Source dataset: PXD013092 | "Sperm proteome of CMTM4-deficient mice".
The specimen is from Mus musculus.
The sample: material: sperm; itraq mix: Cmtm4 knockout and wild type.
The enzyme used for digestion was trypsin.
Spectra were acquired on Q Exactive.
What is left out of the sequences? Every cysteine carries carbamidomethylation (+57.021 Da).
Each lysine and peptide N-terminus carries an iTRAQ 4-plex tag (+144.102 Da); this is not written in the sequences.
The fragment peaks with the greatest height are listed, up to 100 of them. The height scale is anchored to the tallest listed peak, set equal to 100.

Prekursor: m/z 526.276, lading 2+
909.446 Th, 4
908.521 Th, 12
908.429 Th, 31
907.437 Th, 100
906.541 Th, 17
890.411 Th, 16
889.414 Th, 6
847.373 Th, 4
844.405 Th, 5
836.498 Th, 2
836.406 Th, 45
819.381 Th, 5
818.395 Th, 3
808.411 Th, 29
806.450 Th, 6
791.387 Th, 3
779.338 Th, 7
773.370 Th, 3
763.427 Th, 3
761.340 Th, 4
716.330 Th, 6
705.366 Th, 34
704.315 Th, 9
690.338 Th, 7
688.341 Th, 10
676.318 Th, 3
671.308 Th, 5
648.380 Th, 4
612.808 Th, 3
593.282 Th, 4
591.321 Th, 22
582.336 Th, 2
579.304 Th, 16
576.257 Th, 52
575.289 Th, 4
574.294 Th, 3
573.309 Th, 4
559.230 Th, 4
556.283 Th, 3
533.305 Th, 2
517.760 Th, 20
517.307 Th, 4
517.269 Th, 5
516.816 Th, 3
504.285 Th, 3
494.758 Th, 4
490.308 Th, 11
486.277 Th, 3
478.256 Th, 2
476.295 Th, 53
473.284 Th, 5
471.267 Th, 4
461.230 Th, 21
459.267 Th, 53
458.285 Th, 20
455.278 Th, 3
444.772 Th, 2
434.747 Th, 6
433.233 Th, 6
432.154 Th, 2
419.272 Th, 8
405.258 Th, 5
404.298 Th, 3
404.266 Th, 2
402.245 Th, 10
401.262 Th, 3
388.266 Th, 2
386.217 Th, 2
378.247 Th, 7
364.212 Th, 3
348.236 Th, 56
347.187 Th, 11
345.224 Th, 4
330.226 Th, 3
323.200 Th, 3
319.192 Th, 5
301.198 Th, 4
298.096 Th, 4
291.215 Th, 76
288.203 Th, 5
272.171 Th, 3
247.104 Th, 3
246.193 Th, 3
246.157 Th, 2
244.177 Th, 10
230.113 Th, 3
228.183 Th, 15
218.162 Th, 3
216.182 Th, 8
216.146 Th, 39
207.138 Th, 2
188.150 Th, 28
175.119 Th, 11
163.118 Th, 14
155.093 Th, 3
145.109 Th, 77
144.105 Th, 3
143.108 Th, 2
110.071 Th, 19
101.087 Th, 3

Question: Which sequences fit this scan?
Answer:
* AMNDQGK | 0.99

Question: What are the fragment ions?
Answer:
  145.109 tag ion
  188.150 a1+
  216.146 b1+
  291.215 y1+
  319.192 a2+
  330.226 y2-H2O+
  347.187 b2+
  348.236 y2+
  433.233 a3+
  458.285 y3-H2O+
  459.267 y3-NH3+
  461.230 b3+
  476.295 y3+
  517.269 parent-H2O++
  517.760 parent-NH3++
  559.230 b4-NH3+
  573.309 y4-H2O+
  574.294 y4-NH3+
  576.257 b4+
  591.321 y4+
  676.318 a5+
  688.341 y5-NH3+
  704.315 b5+
  705.366 y5+
  761.340 b6+
  818.395 y6-H2O+
  819.381 y6-NH3+
  836.406 y6+